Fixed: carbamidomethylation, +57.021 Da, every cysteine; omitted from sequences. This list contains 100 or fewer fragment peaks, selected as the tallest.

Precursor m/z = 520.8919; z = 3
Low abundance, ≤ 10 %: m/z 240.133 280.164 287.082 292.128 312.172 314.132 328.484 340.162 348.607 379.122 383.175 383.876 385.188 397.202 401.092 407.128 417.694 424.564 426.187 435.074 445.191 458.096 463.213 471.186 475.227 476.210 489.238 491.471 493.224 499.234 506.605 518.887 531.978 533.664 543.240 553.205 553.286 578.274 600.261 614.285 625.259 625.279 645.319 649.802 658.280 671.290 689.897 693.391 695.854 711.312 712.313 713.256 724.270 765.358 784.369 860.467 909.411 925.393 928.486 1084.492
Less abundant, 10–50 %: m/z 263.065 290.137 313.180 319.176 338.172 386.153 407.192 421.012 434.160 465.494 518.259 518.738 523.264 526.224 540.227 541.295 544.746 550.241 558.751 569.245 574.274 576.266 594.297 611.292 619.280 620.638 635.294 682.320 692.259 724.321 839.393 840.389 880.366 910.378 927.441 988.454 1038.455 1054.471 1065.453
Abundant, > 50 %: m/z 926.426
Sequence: DM[+15.9949]FPQSGFGHEHR (confidence 99%)
Formula: C67H93N21O21S
Bonds covered: 8 of 12
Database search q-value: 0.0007
Residues whose order the peaks leave open: D1-M2, G7-F8, H10-E11, H12-R13
Peak annotations:
312.172  y2+ +HR
578.274  y4+ +HE
635.294  y5+ +G
839.393  y7+ +GF
926.426  y8+ +S
1054.471  y9+ +Q
576.266  y10++ +P
649.802  y11++ +F
263.065  b2+ +DM[+15.9949]
625.259  b11++
383.175  y6-NH3++
909.411  y8-NH3+
518.738  y9-H2O++
658.280  b6-CH4SO+
292.128  internal SGF

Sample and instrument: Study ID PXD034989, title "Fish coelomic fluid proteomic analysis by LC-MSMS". The digestion used trypsin. Source instrument: timsTOF Pro.